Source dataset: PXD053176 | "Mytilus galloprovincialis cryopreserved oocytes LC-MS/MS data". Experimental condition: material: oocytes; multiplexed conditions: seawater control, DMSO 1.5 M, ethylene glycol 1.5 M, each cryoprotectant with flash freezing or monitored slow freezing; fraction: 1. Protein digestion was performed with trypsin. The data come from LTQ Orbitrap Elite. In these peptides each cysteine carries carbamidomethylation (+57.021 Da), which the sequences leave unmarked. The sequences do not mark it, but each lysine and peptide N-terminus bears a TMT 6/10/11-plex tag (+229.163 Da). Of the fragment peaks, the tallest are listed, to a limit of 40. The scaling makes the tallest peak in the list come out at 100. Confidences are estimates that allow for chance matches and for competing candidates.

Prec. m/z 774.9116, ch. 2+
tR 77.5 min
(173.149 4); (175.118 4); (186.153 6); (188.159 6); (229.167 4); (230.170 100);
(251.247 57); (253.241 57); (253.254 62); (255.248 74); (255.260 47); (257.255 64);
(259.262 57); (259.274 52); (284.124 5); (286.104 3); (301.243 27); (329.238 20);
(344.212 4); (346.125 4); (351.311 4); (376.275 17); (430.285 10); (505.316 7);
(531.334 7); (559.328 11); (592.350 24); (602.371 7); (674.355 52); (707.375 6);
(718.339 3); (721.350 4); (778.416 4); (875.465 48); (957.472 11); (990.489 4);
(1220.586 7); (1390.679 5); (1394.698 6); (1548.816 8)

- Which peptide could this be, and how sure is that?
  VTEDPADSEK
Confidence in the match: almost certain
Lower-ranked matches: none

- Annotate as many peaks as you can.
  230.17 (tag ion), 674.36 (b4), 875.47 (y6), 301.24 (a1), 592.35 (y3), 329.24 (b1), 376.28 (y1), 559.33 (b3), 957.47 (b7), 430.29 (b2), 1548.82 (p), 505.32 (y2), 1220.59 (y9), 531.33 (a3), 707.38 (y4), 284.12 (internal DPA), 990.49 (y7), 346.13 (internal TED), 778.42 (y5)

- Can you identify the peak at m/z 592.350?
  Peak at m/z 592.350, assigned y3: the last 3 residues (SEK), charge 1+.

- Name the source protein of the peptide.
  Family 31 glucosidase KIAA1161 (MGAL_10B063783, A0A8B6H031), residues 74 to 83.

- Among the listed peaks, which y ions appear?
  y1, y2, y3, y4, y5, y6, y7 and y9.